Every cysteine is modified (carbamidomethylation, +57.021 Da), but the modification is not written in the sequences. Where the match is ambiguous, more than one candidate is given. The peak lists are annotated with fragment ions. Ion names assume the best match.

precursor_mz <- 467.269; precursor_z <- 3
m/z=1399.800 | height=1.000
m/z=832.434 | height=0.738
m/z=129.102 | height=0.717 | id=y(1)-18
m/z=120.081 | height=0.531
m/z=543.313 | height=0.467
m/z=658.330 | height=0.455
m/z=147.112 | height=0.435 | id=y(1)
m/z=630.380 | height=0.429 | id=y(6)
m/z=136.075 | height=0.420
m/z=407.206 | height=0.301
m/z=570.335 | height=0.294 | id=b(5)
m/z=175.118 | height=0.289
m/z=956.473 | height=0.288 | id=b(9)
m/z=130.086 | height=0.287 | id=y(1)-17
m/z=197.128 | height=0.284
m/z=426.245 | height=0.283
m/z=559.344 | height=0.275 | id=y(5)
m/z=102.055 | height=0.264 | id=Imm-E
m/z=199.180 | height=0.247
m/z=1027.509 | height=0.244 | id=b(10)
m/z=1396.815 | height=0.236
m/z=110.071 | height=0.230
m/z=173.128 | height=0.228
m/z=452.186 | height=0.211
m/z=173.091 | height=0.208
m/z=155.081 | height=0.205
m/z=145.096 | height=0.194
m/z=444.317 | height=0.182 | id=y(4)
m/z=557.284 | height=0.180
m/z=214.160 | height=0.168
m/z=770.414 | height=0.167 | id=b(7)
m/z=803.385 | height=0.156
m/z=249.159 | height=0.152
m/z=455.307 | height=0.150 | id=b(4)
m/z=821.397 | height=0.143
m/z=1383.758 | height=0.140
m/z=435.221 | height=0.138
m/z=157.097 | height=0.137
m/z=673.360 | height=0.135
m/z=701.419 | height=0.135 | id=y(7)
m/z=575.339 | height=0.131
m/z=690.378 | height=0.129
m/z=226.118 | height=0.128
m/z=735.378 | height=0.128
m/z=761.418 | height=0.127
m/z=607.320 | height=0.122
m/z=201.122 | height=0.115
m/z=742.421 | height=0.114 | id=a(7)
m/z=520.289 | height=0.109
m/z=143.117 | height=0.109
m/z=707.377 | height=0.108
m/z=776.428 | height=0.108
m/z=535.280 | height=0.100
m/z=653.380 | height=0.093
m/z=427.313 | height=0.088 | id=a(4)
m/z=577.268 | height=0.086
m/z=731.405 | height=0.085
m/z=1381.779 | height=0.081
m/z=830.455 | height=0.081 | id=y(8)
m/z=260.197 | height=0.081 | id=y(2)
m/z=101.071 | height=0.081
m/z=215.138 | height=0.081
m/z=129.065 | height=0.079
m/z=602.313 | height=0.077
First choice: RKAVDEAADALLK [0.99]
Elemental formula: C60H106N18O20 | Monoisotopic mass: 1398.7831 Da | Intensity explained: 30% | Bond coverage: 9 of 12 | Source protein: MICOS complex subunit MIC60 (IMMT, Q16891) | Species: Homo sapiens | Neutral mass: 1398.785 Da | Order taken from the database: R1-V4

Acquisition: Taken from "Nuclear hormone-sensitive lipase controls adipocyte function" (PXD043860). The biological source of the sample is Homo sapiens. Digestion protease: trypsin. The mass spectrometer used for acquisition was Q Exactive. Fragment m/z values are singly charged equivalents where a charge could be assigned, and as recorded otherwise.